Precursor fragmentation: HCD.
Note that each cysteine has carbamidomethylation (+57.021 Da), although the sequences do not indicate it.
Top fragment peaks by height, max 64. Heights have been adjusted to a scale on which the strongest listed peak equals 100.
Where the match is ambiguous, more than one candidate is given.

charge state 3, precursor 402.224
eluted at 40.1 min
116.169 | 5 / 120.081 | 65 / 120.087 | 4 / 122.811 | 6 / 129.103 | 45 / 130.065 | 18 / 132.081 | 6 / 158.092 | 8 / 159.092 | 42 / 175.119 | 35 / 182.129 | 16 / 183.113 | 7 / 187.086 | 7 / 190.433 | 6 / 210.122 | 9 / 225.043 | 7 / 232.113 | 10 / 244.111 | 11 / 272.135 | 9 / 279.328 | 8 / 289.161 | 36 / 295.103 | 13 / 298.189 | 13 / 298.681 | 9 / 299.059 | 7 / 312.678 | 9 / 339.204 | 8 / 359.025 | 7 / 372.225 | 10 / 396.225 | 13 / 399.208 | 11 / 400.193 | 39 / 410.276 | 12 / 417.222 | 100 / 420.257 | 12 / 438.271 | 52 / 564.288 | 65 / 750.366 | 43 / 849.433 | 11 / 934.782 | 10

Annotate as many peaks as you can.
{"120.081": "imm(F)", "158.092": "y1-NH3", "159.092": "imm(W)", "175.119": "y1", "210.122": "b2-H2O", "272.135": "y2-NH3", "289.161": "y2", "312.678": "b5-NH3^2", "339.204": "b3-NH3", "396.225": "p-H2O^3", "399.208": "y3-H2O", "400.193": "y3-NH3", "417.222": "y3", "438.271": "b4-NH3", "564.288": "y4", "750.366": "y5", "849.433": "y6"}

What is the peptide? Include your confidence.
QVKVWFQNR - 99%

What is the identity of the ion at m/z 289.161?
The m/z 289.161 peak is y2, meaning the last 2 residues (NR), charge 1+.

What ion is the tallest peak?
The ion y3 gives the peak at m/z 417.222; it corresponds to the last 3 residues (QNR), charge 1+.

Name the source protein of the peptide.
Homeobox protein Nkx-6.1 (NKX6-1, P78426), residues 279 to 287; the same sequence is also encoded elsewhere (other genes: 11).

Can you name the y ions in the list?
y1, y2, y3, y4, y5 and y6.